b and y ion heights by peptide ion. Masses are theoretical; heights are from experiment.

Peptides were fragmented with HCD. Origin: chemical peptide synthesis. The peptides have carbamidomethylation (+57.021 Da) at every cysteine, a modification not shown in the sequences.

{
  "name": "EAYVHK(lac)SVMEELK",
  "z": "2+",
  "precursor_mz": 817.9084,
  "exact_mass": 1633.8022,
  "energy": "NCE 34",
  "mzs": [147.113, 201.087, 260.197, 364.150, 389.239, 463.219, 518.273, 518.282, 586.803, 600.278, 636.337, 649.323, 717.869, 748.391, 753.387, 800.394, 835.423, 887.426, 986.494, 1035.539, 1117.535, 1172.598, 1246.577, 1271.666, 1375.620, 1434.730, 1488.704],
  "intensities": [819, 692, 886, 745, 195, 69, 231, 231, 754, 360, 149, 216, 132, 152, 38, 505, 811, 244, 324, 903, 185, 999, 329, 233, 318, 58, 56],
  "ion": ["y1", "b2", "y2", "b3", "y3", "b4", "y8++", "y4", "y9++", "b5", "y10++", "y5", "y11++", "y6", "y12++", "b6", "y7", "b7", "b8", "y8", "b9", "y9", "b10", "y10", "b11", "y11", "b12"]
}

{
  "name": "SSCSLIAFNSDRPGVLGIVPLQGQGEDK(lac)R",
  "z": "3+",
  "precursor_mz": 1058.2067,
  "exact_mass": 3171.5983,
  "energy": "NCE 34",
  "mzs": [175.071, 175.119, 375.235, 490.262, 600.304, 649.839, 676.326, 791.433, 804.385, 861.406, 989.465, 996.055, 1053.569, 1097.085, 1102.549, 1154.106, 1185.118, 1199.601, 1227.640, 1263.159, 1298.670, 1319.701, 1376.243, 1411.754, 1419.759, 1468.775, 1581.859, 1835.002],
  "intensities": [37, 90, 606, 37, 119, 32, 61, 20, 59, 239, 123, 175, 18, 47, 68, 122, 42, 999, 344, 455, 145, 292, 40, 44, 51, 88, 34, 34],
  "ion": ["b2", "y1", "y2", "y3", "y10++", "y11++", "y5", "y14++", "y6", "y7", "y8", "y18++", "y19++", "y20++", "y9", "y21++", "b23++", "y10", "y22++", "y23++", "y11", "y24++", "y25++", "y12", "y26++", "y13", "y14", "y17"]
}

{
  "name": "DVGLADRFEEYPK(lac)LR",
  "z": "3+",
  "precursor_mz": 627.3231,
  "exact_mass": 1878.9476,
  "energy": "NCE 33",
  "mzs": [175.119, 215.103, 272.124, 288.203, 293.190, 374.721, 385.208, 488.319, 585.372, 655.349, 712.862, 727.373, 748.381, 748.435, 804.923, 833.433, 877.478, 882.968, 1003.484, 1006.520, 1132.527, 1153.589, 1295.590],
  "intensities": [64, 120, 81, 26, 50, 6, 11, 13, 168, 104, 52, 7, 249, 33, 79, 999, 47, 5, 10, 24, 56, 43, 7],
  "ion": ["y1", "b2", "b3", "y2", "y4++", "y5++", "b4", "y3", "y4", "y9++", "y10++", "b7", "y11++", "y5", "y12++", "y13++", "y6", "y14++", "b9", "y7", "b10", "y8", "b11"]
}